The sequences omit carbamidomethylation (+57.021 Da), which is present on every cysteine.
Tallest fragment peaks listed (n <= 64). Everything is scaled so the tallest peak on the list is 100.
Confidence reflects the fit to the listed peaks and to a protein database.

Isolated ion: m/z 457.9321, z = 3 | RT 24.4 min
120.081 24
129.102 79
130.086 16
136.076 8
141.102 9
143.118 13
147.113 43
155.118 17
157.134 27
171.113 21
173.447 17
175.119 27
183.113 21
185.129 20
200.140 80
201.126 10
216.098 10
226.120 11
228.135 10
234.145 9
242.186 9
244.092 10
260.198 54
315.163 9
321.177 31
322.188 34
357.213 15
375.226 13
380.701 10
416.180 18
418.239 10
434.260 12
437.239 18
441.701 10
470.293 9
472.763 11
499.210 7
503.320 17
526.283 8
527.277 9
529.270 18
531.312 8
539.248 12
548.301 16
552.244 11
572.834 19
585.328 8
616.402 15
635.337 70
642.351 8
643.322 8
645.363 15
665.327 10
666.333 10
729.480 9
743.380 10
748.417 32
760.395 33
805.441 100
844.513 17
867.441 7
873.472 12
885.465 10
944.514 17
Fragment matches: [(147.113, "y1"), (260.198, "y2"), (375.226, "y3"), (503.320, "y4"), (616.402, "y5"), (729.480, "y6"), (844.513, "y7"), (572.834, "y10++"), (228.135, "b2"), (129.102, "y1-H2O"), (130.086, "y1-NH3"), (242.186, "y2-H2O"), (357.213, "y3-H2O"), (200.140, "a2"), (416.180, "internal-GDKD")]
Best match: NIGDKDIIKDLK [99%]
Modified residues: none | Precursor error: -1.8 ppm | Matched intensity: 33% | Cleavages seen: 8 of 11 | Protein match: Polysaccharide deacetylase (HMPREF0397_0556, D5RBH1) | Protein's organism: Fusobacterium nucleatum | Order not shown by the fragments: N1-I2, G3-K5

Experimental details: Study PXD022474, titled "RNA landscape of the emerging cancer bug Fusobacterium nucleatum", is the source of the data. Taxonomy: Fusobacterium nucleatum subsp. nucleatum ATCC 23726. Sample details: strain: ATCC 23726. The proteins were cleaved with trypsin. Fragment spectra were generated by HCD and measured on Orbitrap Fusion.